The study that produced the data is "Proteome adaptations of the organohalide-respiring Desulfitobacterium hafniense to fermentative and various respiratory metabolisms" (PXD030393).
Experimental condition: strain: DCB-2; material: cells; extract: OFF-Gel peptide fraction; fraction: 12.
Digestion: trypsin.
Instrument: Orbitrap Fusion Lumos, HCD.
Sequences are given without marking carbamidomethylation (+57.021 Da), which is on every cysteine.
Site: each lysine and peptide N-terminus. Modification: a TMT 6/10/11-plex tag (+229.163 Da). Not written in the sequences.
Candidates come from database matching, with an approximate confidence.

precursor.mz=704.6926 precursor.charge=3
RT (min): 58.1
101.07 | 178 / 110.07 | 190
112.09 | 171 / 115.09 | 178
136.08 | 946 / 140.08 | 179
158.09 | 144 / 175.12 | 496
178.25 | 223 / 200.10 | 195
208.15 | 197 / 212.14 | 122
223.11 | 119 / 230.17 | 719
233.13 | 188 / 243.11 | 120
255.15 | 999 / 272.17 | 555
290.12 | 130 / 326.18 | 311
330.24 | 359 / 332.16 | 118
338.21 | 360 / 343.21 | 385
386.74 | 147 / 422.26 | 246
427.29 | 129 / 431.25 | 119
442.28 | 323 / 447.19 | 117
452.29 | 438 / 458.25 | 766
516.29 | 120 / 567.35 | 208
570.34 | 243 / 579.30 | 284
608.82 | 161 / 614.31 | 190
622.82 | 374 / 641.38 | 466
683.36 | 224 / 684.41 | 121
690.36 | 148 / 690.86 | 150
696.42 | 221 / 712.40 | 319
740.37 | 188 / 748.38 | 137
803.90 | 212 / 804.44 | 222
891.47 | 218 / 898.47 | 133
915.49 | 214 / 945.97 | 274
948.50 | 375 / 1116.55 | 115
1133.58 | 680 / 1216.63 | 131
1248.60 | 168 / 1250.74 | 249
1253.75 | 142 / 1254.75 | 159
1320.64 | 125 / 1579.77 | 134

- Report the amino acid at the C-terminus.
  R, that is, arginine.

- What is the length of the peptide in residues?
  It has 17 residues.

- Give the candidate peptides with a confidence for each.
  1. M[+15.9949]RPYAN[+0.9840]GQGSYAQVAPR	99%

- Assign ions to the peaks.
  175.12 y1
272.17 y2
343.21 y3
442.28 y4
570.34 y5
641.38 y6
804.44 y7
891.47 y8
948.50 y9
1133.58 y11
1248.60 y12
1579.77 y15
158.09 y1-NH3
255.15 y2-NH3
326.18 y3-NH3
1116.55 y11-NH3
516.29 b2-NH3
915.49 b6-CH4SO
683.36 prec-CH4SO+++
200.10 AQ internal
243.11 GQG internal
332.16 PYA internal
447.19 PYAN[+0.9840] internal
101.07 imm. Q
112.09 imm. R-NH3
136.08 imm. Y
230.17 intact tag

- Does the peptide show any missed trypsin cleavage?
  None were missed.

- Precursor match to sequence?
  Computed m/z 704.6880, giving +6.6 ppm error.

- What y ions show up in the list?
  y1, y2, y3, y4, y5, y6, y7, y8, y9, y11, y12 and y15.

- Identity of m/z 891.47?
  m/z 891.47 corresponds to y8, i.e. the last 8 residues (SYAQVAPR), charge 1+.